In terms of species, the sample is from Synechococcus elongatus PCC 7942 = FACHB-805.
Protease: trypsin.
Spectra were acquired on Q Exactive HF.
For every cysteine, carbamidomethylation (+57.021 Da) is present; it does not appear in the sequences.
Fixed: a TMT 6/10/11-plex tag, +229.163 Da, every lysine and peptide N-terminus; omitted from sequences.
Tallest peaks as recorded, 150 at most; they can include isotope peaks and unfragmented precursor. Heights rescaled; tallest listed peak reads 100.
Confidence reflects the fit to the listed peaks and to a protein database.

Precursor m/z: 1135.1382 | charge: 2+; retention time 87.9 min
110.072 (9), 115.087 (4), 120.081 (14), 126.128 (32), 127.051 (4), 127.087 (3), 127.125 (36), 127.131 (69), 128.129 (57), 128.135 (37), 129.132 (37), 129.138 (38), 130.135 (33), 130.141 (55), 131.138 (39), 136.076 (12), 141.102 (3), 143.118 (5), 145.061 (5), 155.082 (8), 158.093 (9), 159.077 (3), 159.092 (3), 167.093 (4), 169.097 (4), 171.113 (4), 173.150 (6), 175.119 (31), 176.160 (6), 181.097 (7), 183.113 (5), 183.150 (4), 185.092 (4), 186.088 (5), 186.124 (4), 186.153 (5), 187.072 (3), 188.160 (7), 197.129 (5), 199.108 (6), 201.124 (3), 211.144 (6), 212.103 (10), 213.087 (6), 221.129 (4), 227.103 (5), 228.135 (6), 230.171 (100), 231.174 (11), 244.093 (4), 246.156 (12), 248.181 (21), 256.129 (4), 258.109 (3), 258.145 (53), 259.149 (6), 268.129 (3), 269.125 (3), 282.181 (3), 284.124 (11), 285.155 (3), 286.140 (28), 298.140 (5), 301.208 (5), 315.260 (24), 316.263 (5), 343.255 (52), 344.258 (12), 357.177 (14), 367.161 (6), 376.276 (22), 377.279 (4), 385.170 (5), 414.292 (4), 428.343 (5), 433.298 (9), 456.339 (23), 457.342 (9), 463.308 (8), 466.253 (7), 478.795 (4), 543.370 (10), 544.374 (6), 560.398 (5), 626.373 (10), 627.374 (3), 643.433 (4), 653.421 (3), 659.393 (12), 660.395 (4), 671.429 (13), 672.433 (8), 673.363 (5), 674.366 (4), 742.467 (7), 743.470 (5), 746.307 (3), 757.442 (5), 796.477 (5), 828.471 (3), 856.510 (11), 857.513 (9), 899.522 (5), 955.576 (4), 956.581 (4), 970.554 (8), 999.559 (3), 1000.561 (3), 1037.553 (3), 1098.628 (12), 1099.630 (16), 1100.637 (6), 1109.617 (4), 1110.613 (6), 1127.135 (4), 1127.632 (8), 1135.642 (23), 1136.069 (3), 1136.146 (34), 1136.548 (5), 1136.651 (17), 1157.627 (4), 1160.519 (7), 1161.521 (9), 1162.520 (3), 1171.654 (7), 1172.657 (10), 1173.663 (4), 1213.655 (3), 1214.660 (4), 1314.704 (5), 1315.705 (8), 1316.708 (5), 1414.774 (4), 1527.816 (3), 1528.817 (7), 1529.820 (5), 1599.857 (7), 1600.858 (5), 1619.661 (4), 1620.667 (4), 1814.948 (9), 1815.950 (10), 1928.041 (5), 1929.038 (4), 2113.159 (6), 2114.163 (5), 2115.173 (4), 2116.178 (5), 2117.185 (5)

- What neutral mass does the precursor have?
  2268.262 Da, where the mass equals 2 times (m/z − 1.00728).

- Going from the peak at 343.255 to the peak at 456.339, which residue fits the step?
  Gap: 113.084 | Match: leucine or isoleucine (L/I) | Residue mass: 113.084

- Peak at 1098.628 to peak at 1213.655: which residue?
  Gap 115.027: aspartate (D), residue mass 115.027.

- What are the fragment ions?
  126.128: reporter ion, 127.125: reporter ion, 127.131: reporter ion, 128.129: reporter ion, 128.135: reporter ion, 129.132: reporter ion, 129.138: reporter ion, 130.135: reporter ion, 130.141: reporter ion, 131.138: reporter ion, 158.093: y1-NH3, 175.119: y1, 230.171: intact tag, 231.174: intact tag M+1, 246.156: y2, 285.155: int ANV, 315.260: a1, 316.263: a1 M+1, 343.255: b1, 344.258: b1 M+1, 357.177: int VQE, 428.343: a2, 456.339: b2, 457.342: b2 M+1, 543.370: b3, 544.374: b3 M+1, 643.433: a4, 653.421: b4-H2O, 671.429: b4, 672.433: b4 M+1, 673.363: y6, 674.366: y6 M+1, 742.467: b5, 743.470: b5 M+1, 856.510: b6, 857.513: b6 M+1, 955.576: b7, 956.581: b7 M+1, 999.559: y9, 1000.561: y9 M+1, 1098.628: y10, 1099.630: y10 M+1, 1100.637: y10 M+2, 1171.654: b9, 1172.657: b9 M+1, 1173.663: b9 M+2, 1213.655: y11, 1214.660: y11 M+1, 1314.704: y12, 1315.705: y12 M+1, 1316.708: y12 M+2, 1527.816: y14

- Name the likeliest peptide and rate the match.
  1) LISQANVTDVLNVAVQEAR | high, 99%

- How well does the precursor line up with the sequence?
  Computed m/z 1135.1393, giving -1.0 ppm error.

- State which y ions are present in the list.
  y1, y2, y6, y9, y10, y11, y12 and y14.